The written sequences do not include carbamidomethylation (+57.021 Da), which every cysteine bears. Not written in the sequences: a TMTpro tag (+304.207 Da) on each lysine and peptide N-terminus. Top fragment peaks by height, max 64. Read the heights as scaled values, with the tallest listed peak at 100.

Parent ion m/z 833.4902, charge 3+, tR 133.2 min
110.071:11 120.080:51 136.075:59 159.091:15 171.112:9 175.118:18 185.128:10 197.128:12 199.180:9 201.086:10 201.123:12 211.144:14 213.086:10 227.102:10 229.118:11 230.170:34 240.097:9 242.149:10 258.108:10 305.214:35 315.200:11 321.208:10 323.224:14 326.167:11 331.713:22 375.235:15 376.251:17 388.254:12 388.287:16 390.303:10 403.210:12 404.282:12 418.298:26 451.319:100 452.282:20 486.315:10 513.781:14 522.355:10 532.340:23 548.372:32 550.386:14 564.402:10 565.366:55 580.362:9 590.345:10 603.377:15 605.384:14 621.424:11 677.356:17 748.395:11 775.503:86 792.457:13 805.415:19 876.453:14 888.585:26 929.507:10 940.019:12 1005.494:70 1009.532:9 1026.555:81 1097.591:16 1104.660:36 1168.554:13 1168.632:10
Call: FLPLITDILAAPPSVGVDISR
Probability correct: 99%
Mods: only the fixed ones; Bonds covered: 11 of 20; Protein match: Katanin p80 WD40 repeat-containing subunit B1 (Katnb1, Q8BG40); Position in protein: 592-612; Protein's organism: Mus musculus; Measured neutral mass: 2497.449 Da
Matched peaks: 775.503 (b4) | 1026.555 (y10) | 565.366 (b2) | 120.080 (imm F) | 1104.660 (b7) | 305.214 (whole tag) | 888.585 (b5) | 452.282 (b1) | 175.118 (y1) | 1097.591 (y11) | 375.235 (y3) | 513.781 (y10(2+)) | 929.507 (y9) | 1168.632 (y12) | 1009.532 (y10-17)

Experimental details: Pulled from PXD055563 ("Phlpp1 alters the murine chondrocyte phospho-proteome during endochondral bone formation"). Sample origin: Mus musculus. The sample: material: chondrocytes; extract: total protein (unenriched); fraction: 03. Proteolytic enzyme: trypsin. MS/MS acquired on Orbitrap Fusion Lumos.